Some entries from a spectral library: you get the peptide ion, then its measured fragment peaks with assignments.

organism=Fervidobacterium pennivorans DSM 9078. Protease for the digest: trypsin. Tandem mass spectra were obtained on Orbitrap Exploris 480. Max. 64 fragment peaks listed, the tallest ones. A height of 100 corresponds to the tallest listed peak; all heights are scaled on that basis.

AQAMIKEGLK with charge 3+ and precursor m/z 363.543
120.081: 17
127.087: 12
129.102: 100 [y1-H2O]
130.086: 9 [y1-NH3]
136.076: 37
147.113: 16 [y1]
155.082: 5
166.049: 5
175.090: 9
175.119: 6
183.076: 8 [b2-NH3]
186.123: 8
197.165: 5
199.109: 4
200.103: 8 [b2]
201.123: 3
203.085: 4
207.113: 2
217.138: 3
226.561: 9
227.103: 2
231.124: 3
235.144: 16
242.188: 4 [y2-H2O]
255.144: 4
260.198: 2 [y2]
271.141: 2 [b3]
272.173: 2
273.662: 4
312.166: 3
312.714: 8
314.117: 3
317.219: 7 [y3]
342.126: 2
344.223: 3 [y6++]
352.193: 3
355.732: 6
361.197: 6
409.742: 4 [y7++]
428.249: 6 [y4-H2O]
445.260: 6 [y8++]
446.262: 9 [y4]
461.271: 6
462.275: 8
486.305: 24
491.245: 3
491.574: 4
500.287: 5 [y9-H2O++]
500.780: 10 [y9-NH3++]
501.755: 4
502.260: 5
546.313: 3
561.341: 3
565.794: 2
574.357: 15 [y5]
577.320: 3
585.381: 2
589.271: 3
599.387: 25
609.374: 2
687.440: 13 [y6]
718.362: 6
818.478: 4 [y7]
865.425: 5
Reliability: 0.99

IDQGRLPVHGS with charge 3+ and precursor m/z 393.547
120.081: 21
129.102: 100
130.086: 11
133.061: 7
136.076: 10
147.113: 21
157.133: 58
163.071: 5 [y2]
173.129: 10
175.119: 16
183.113: 9
185.129: 9
185.164: 5
186.087: 4
195.088: 11
199.180: 5
201.123: 23 [a2]
216.098: 7
219.151: 5
226.118: 5
226.552: 11
229.118: 13 [b2]
244.093: 9
246.181: 10
276.171: 16
278.152: 5
282.120: 6 [y3-H2O]
294.181: 4
300.130: 33 [y3]
304.162: 7
328.690: 7
334.182: 4
372.220: 6
382.702: 6
383.564: 5
386.205: 8
432.257: 11
438.246: 16
440.214: 8
452.243: 11
457.217: 5
466.758: 7 [y9-H2O++]
467.252: 7 [y9-NH3++]
475.760: 10 [y9++]
480.757: 7
496.251: 5 [y5]
496.757: 7
507.257: 8
524.268: 8 [y10-H2O++]
533.275: 29 [y10++]
545.341: 17
570.296: 9 [b5]
573.308: 6
586.401: 7
623.398: 9
636.301: 9
651.392: 20
674.364: 8
684.367: 6
738.424: 30
764.400: 7
766.420: 64
822.456: 6 [y8]
879.420: 9
Reliability: 0.99

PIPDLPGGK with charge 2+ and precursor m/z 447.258
120.081: 5
129.102: 6 [y1-H2O]
130.065: 1
130.086: 2 [y1-NH3]
134.045: 3
136.076: 7
147.113: 3 [y1]
155.081: 1 [PG internal]
159.091: 1
175.119: 2
183.149: 100 [a2]
185.092: 2 [PD-CO internal]
186.123: 1 [y2-H2O]
204.134: 4 [y2]
207.113: 1
211.144: 17 [b2]
212.103: 2 [PGG internal]
213.087: 10 [PD internal]
226.559: 2
230.113: 3
261.156: 5 [y3]
274.122: 1
326.170: 5 [IPD internal]
340.198: 5 [y4-H2O]
342.190: 14 [y7++]
358.208: 65 [y4]
378.177: 2
403.164: 2
403.727: 2
423.223: 2 [b4]
453.283: 2
460.270: 1
471.292: 17 [y5]
480.243: 1 [PDLPG internal]
508.796: 5
555.333: 3
586.319: 7 [y6]
626.399: 3
654.393: 4
665.362: 2 [y7-H2O]
683.372: 50 [y7]
789.422: 1
796.458: 2 [y8]
Reliability: 0.99